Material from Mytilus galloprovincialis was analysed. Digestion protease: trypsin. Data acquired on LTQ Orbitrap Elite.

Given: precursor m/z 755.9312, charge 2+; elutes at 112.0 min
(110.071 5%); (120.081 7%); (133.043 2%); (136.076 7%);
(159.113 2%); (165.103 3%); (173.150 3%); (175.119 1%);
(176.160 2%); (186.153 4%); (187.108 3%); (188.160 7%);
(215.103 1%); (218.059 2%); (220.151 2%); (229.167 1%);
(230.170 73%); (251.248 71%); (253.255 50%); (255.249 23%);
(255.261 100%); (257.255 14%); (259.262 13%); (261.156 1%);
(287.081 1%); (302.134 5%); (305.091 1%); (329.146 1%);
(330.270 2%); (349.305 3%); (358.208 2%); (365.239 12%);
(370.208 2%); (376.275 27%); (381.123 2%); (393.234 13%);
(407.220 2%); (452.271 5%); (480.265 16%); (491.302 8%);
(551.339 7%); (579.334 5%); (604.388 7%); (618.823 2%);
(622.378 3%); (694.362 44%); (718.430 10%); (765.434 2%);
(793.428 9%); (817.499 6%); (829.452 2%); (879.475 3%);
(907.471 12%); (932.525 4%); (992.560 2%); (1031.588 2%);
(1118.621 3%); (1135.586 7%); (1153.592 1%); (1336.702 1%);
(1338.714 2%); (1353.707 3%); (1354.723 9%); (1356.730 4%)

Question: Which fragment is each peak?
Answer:
cleaved tag: 230.17
b4: 694.36
y1: 376.28
b2: 480.27
b1: 393.23
a1: 365.24
b6: 907.47
y4: 718.43
b5: 793.43
y2: 491.30
a3: 551.34
imm Y: 136.08
y3: 604.39
b8: 1135.59
y5: 817.50
b3: 579.33
a2: 452.27
SVD internal: 302.13
y6: 932.53
a6: 879.48
y8: 1118.62
a5: 765.43
y7: 1031.59
DVN internal: 329.15

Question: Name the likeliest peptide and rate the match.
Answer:
- (tmt)-YSVDVNLDK(tmt), 99%